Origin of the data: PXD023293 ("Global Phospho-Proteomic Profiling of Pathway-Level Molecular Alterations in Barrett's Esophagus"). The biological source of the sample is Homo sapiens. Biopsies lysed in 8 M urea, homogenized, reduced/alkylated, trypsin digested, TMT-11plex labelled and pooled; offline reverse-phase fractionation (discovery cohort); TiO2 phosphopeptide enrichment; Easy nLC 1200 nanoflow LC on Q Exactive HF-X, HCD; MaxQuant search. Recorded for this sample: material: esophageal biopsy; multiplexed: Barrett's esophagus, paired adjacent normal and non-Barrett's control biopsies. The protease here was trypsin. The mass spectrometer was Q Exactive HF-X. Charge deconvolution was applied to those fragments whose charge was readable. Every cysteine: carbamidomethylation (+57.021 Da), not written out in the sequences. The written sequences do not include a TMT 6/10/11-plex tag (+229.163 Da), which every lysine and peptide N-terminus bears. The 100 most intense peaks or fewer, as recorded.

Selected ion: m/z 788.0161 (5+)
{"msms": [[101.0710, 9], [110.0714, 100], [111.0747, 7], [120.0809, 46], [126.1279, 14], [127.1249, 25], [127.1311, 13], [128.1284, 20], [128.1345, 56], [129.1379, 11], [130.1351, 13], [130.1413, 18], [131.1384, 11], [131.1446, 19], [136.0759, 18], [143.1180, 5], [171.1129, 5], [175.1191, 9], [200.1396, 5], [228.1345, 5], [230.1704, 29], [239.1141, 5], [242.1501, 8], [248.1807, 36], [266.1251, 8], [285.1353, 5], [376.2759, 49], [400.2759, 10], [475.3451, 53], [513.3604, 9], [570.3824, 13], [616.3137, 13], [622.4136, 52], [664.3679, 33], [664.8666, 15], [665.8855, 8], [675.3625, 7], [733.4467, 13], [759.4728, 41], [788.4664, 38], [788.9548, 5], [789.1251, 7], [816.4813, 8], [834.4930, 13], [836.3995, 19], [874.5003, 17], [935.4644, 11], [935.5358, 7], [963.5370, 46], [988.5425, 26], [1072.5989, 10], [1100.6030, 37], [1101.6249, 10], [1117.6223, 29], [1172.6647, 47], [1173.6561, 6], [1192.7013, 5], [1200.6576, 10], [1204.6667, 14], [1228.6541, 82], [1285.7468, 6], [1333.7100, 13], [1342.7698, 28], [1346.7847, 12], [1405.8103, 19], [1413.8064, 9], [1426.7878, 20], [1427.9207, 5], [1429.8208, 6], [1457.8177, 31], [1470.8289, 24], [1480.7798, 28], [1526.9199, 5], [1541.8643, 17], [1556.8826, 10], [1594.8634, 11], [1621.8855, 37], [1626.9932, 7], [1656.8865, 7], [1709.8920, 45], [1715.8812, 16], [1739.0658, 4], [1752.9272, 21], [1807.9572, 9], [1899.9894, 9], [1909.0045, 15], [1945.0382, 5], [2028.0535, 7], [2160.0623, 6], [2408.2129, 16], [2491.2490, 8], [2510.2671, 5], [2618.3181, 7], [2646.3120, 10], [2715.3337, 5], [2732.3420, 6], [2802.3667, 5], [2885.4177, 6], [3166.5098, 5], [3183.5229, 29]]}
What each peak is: 175.1191 y1 +R | 675.3625 y6 | 1204.6667 y9 +GKD | 1333.7100 y10 +E | 1480.7798 y11 +F | 1807.9572 y14 +VDL | 1909.0045 y15 +T | 616.3137 b4 | 836.3995 b6 +YG | 935.4644 b7 +V | 1405.8103 b9 +IK | 1621.8855 b11 +TD | 1752.9272 b12 +M | 1899.9894 b13 +F | 2028.0535 b14 +Q | 1228.6541 b18++ | 242.1501 int(AAV) | 101.0710 immonium Q | 120.0809 immonium F | 136.0759 immonium Y | 230.1704 tag ion | 126.1279 reporter ion | 127.1249 reporter ion | 127.1311 reporter ion | 128.1284 reporter ion | 128.1345 reporter ion | 129.1379 reporter ion | 130.1351 reporter ion | 130.1413 reporter ion | 131.1384 reporter ion | 131.1446 reporter ion
Call: AAEDYGVIKTDMFQTVDLFEGKDMAAVQR
Estimated confidence: 99%
Lower-ranked matches: nothing close
PTMs: only the fixed ones; Elemental formula: C166[13C]12H282N39[15N]3O53S2; Monoisotopic mass: 3935.0417 Da; Precursor mass error: +0.6 ppm; Matched intensity: 35%; Backbone bonds with an ion: 14 of 28; From protein: Transgelin (TAGLN, Q01995); Species: Homo sapiens; Neutral mass: 3935.044 Da